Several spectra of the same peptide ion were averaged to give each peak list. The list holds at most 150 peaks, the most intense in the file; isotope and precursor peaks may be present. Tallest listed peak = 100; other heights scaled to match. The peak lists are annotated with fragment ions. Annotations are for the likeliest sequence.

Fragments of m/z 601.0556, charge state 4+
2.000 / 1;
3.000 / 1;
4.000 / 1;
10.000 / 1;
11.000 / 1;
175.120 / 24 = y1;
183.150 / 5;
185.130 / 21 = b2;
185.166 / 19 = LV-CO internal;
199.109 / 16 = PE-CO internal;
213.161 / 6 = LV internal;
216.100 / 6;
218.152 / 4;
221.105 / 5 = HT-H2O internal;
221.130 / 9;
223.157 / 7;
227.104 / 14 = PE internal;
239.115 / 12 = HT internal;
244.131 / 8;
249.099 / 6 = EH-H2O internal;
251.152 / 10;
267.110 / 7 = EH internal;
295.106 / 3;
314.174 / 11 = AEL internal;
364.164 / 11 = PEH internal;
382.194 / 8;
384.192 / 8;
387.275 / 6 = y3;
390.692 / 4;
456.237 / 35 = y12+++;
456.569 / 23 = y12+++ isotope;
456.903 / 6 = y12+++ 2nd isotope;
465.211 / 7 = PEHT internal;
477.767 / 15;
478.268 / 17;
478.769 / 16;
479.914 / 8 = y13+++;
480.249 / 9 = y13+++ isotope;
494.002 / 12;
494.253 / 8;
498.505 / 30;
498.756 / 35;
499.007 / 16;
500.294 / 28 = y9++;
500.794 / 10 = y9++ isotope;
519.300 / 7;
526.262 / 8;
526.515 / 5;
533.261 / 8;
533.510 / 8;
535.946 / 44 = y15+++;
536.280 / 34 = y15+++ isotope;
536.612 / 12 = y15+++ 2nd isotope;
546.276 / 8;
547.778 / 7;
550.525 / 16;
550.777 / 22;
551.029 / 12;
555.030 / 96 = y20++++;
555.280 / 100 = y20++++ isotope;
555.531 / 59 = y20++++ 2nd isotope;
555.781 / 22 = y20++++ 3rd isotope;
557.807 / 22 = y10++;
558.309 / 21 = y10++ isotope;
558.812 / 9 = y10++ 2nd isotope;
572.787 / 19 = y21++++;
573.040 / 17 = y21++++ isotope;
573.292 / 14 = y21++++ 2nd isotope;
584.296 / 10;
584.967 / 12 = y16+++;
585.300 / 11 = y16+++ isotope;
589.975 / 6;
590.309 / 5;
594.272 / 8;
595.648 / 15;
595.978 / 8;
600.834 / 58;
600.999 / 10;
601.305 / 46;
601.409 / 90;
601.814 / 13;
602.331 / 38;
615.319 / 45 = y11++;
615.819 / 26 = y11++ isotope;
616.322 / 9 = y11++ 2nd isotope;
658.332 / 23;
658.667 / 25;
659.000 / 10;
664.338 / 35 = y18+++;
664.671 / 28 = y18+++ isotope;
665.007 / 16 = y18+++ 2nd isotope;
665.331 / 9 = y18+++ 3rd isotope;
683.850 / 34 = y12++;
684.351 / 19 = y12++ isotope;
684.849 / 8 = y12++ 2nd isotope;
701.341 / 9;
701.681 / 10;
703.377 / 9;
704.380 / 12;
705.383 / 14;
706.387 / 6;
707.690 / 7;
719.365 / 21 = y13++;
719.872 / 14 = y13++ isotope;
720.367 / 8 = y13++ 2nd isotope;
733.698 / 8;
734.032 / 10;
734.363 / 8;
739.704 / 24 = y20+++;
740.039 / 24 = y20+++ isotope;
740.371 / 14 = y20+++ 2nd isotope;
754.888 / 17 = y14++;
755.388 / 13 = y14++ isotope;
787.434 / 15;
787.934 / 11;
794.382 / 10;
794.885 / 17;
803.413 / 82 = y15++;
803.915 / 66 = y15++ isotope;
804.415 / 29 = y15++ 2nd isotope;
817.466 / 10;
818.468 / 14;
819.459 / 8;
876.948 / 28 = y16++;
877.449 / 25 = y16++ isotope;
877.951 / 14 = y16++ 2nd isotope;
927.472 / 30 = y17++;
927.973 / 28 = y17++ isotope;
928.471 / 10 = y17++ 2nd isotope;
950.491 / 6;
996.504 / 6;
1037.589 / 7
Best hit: LAPEHTFPAAHDDAQRGAELVR 99%
Modifications: none
Formula: C104H161N33O33
Monoisotopic mass: 2400.1935 Da
Share of listed intensity explained: 62%
Bond coverage: 14 of 21
Stretches of unproven order: P3-E4, A14-E19, L20-V21

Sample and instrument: Species of origin: Escherichia coli. Fragmentation | HCD.